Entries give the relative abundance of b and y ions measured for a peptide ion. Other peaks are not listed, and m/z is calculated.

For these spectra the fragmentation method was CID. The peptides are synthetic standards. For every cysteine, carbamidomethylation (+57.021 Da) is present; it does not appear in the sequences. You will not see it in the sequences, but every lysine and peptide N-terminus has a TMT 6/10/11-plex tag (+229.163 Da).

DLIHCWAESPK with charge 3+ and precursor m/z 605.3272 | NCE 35
237.168 1 y2^2
345.197 4 b1
354.716 20 b4^2
376.276 16 y1
434.731 66 b5^2
458.281 6 b2
473.328 100 y2
527.771 27 b6^2
553.779 3 y7^2
560.361 51 y3
563.289 37 b7^2
571.365 27 b3
622.308 4 y8^2
627.811 50 b8^2
671.327 80 b9^2
689.403 54 y4
708.424 41 b4
735.392 1 y10^2
760.440 49 y5
868.455 9 b5
946.520 17 y6
1054.534 1 b6
1106.550 2 y7

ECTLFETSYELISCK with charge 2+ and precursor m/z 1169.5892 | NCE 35
359.213 9 b1
376.276 13 y1
519.243 20 b2
536.306 23 y2
620.291 37 b3
623.338 100 y3
733.375 66 b4
736.422 40 y4
849.507 49 y5
880.444 63 b5
978.549 34 y6
1009.486 91 b6
1110.534 35 b7
1141.612 30 y7
1197.566 18 b8
1228.645 51 y8
1329.692 78 y9
1360.629 11 b9
1458.735 50 y10
1489.672 55 b10
1602.756 44 b11
1605.803 53 y11
1715.840 41 b12
1718.887 17 y12
1802.872 9 b13
1819.935 11 y13
1962.903 4 b14
1979.966 12 y14

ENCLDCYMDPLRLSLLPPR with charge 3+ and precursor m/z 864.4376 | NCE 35
359.213 2 b1
369.224 4 y3
473.256 1 b2
476.309 1 y8^2
482.309 1 y4
581.377 100 y10^2
633.286 4 b3
682.425 3 y6
746.370 2 b4
785.942 1 y13^2
795.509 5 y7
898.902 2 b12^2
923.471 1 y15^2
980.013 2 y16^2
998.960 2 b14^2
1021.428 1 b6
1055.502 5 b15^2
1060.028 1 y17^2
1112.044 13 b16^2
1117.050 4 y18^2
1161.747 3 y10
1184.491 1 b7
1209.097 2 b18^2
1315.532 1 b8
1430.559 26 b9

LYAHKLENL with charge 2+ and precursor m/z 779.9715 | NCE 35
343.254 12 b1
491.798 2 y6^2
506.318 18 b2
527.316 1 y7^2
536.339 29 b5^2
577.355 17 b3
592.881 24 b6^2
608.848 3 y8^2
657.403 73 b7^2
714.414 100 b4
845.529 15 y5
982.588 22 y6
1053.625 15 y7
1071.672 1 b5
1216.689 22 y8

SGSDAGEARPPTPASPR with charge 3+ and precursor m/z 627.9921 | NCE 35
272.172 1 y2
317.202 1 b1
411.727 9 y8^2
525.296 85 y10^2
527.294 4 y5
530.765 28 b9^2
576.283 52 b4
618.328 6 y12^2
647.320 3 b5
653.847 100 y13^2
678.341 4 b12^2
704.341 4 b6
711.360 1 y14^2
725.394 3 y7
754.876 1 y15^2
762.386 6 b14^2
783.387 5 y16^2
805.902 17 b15^2
822.447 36 y8
833.384 34 b7
854.429 6 b16^2
904.421 2 b8

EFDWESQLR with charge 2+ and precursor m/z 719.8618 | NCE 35
288.203 1 y2
359.213 12 b1
416.262 1 y3
503.294 30 y4
506.281 7 b2
621.308 100 b3
632.336 4 y5
807.387 13 b4
818.416 93 y6
933.442 7 y7
936.430 31 b5
1023.462 5 b6
1080.511 14 y8
1151.521 9 b7
1264.605 7 b8